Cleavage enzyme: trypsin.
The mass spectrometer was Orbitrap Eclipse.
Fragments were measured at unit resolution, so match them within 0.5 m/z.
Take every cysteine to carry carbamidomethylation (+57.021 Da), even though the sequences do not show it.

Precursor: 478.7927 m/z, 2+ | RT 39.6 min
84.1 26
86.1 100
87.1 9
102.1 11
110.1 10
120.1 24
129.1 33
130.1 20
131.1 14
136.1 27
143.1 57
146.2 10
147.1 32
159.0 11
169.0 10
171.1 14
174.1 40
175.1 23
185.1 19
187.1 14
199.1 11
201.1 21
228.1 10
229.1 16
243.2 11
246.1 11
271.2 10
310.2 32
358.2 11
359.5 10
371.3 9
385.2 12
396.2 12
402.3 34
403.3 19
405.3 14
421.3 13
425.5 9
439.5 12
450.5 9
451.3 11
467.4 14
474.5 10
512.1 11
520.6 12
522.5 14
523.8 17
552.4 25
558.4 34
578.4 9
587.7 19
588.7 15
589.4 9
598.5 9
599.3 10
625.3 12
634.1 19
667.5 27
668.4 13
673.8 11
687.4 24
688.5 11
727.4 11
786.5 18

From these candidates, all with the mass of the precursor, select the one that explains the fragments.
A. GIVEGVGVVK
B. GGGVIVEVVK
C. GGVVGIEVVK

Choice A, GIVEGVGVVK. b and y ion matches: 8 for A, 6 for B and 6 for C.

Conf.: 0.99
Peaks accounted for:
147.1,y1+
246.1,y2+
402.3,y4+
558.4,y6+
687.4,y7+
786.5,y8+
450.5,y9++
171.1,b2+
129.1,y1-H2O+
143.1,a2+
371.3,a4+
86.1,immonium L/I
688.5,y7+ isotope